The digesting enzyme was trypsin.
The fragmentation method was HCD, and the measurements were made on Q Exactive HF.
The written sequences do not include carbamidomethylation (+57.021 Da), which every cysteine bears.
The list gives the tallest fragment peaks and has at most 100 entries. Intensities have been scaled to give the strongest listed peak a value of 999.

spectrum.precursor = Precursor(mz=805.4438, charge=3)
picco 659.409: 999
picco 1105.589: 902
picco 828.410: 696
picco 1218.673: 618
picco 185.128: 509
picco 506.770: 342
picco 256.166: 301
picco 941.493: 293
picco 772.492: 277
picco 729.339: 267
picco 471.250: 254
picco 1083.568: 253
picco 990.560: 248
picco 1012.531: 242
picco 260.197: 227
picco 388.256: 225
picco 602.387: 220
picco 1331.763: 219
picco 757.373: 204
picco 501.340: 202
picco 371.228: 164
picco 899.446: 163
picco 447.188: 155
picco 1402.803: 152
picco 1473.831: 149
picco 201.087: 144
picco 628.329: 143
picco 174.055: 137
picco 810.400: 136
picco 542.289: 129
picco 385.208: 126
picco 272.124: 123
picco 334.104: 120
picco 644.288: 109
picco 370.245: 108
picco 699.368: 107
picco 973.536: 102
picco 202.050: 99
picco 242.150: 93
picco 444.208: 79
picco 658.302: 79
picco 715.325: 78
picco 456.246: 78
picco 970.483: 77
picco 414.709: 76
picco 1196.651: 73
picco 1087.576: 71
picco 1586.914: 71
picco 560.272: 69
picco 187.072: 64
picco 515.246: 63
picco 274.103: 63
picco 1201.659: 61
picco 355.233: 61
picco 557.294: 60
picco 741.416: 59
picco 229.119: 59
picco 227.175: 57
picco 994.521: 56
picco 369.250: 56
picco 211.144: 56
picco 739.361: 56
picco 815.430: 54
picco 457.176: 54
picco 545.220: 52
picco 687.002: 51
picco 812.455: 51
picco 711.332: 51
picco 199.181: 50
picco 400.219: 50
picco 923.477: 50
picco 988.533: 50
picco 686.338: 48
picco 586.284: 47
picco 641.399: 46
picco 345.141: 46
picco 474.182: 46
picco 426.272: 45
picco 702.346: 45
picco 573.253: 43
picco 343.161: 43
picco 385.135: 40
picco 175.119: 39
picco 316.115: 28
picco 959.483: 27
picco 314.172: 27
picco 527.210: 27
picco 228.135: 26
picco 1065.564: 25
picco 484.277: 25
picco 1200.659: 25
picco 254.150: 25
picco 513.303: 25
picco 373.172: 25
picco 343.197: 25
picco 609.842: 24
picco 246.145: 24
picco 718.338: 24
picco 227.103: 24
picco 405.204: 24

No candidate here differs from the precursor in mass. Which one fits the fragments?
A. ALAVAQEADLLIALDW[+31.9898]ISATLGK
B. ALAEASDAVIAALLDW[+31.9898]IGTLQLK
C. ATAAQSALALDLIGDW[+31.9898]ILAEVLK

Choice B, ALAEASDAVIAALLDW[+31.9898]IGTLQLK.

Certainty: highly likely, 90%
Fragment annotation: 260.197: y2, 388.256: y3, 501.340: y4, 602.387: y5, 659.409: y6, 772.492: y7, 990.560: y8, 1105.589: y9, 1218.673: y10, 609.842: y10(2+), 1331.763: y11, 1402.803: y12, 1473.831: y13, 1586.914: y14, 185.128: b2, 256.166: b3, 385.208: b4, 456.246: b5, 658.302: b7, 729.339: b8, 828.410: b9, 941.493: b10, 1012.531: b11, 1083.568: b12, 1196.651: b13, 370.245: y3-18, 371.228: y3-17, 641.399: y6-18, 973.536: y8-17, 1087.576: y9-18, 1200.659: y10-18, 711.332: b8-18, 810.400: b9-18, 923.477: b10-18, 994.521: b11-18, 1065.564: b12-18, 187.072: int(DA), 199.181: int(LL-28), 201.087: int(AE), 227.175: int(LL), 229.119: int(LD), 242.150: int(LQ), 272.124: int(AEA), 274.103: int(ASD), 314.172: int(LAE), 334.104: int(DW[+31.9898]), 343.197: int(TLQ), 345.141: int(ASDA), 355.233: int(LQL), 369.250: int(IAAL), 373.172: int(SDAV), 400.219: int(GTLQ), 447.188: int(LDW[+31.9898]), 560.272: int(LLDW[+31.9898])